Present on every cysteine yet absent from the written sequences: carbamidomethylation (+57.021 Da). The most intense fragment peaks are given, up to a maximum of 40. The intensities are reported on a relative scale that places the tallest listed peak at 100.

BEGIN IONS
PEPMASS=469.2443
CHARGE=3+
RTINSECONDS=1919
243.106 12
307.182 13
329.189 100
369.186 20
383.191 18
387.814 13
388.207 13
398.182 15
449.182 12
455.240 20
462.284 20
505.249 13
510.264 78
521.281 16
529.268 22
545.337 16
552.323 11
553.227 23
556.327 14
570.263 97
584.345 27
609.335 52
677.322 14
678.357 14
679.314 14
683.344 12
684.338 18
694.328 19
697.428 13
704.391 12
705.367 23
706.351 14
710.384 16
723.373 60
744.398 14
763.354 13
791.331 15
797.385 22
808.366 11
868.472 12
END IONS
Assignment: HTSALVNIN[-17.0265]GSPGR (confidence 40%)
Observed mass: 1404.711 Da
Ion assignments: [(329.189, "y_3"), (455.240, "y_5-H2O"), (510.264, "b_5"), (553.227, "y_6-NH3"), (570.263, "y_6"), (609.335, "b_6"), (683.344, "y_7"), (705.367, "b_7-H2O"), (706.351, "b_7-NH3"), (723.373, "b_7"), (797.385, "y_8")]

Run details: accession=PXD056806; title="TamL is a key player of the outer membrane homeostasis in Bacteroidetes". Sample source (organism): Flavobacterium johnsoniae. Recorded for this sample: medium: CYE medium. The protein sample was treated with trypsin for digestion. The peptides were measured on timsTOF Pro.